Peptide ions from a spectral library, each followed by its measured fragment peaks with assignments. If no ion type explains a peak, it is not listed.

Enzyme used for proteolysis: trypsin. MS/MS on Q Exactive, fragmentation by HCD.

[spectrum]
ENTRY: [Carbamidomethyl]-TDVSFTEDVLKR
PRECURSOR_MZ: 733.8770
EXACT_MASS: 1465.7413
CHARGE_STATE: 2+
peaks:
120.081[1435] = immonium F | 131.082[1747] = a1 | 175.119[3601] = y1 | 185.165[788] = internal-VL-CO | 213.160[529] = internal-VL | 246.108[1023] = a2
256.093[1124] = b2-H2O | 274.103[10000] = b2 | 303.213[520] = y2 | 345.179[528] = a3 | 373.172[2940] = b3 | 442.192[1434] = b4-H2O
460.203[907] = b4 | 515.367[839] = y4 | 547.798[578] = y9++ | 597.332[1488] = y10++ | 630.394[623] = y5 | 724.878[1367] = precursor-H2O++
759.438[916] = y6 | 860.485[2736] = y7 | 1007.555[2254] = y8 | 1094.585[6383] = y9 | 1193.655[2601] = y10 | 1308.679[802] = y11
Confidence in the match: highly likely